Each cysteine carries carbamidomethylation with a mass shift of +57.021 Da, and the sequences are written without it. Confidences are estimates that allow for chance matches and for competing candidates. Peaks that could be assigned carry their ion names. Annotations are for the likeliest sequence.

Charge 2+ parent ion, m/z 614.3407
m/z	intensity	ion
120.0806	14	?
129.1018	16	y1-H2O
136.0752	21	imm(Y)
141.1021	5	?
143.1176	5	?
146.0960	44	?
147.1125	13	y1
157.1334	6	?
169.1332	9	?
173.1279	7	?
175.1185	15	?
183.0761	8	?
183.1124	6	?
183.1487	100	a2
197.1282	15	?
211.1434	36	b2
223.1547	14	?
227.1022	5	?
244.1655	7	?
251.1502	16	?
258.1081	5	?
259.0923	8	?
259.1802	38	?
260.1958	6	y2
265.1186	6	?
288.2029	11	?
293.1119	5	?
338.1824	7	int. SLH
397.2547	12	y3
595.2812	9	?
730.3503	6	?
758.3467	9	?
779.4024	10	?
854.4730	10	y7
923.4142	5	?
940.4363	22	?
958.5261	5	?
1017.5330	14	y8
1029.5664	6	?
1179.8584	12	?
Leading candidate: (+26)-ALYEQSLHIK - likely

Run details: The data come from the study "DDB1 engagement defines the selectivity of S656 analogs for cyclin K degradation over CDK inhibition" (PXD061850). The sample material stems from Homo sapiens. The sample: strain: OCI-AML5; material: cells. Proteins were subjected to digestion with trypsin. Fragment spectra were generated by HCD and measured on Q Exactive HF.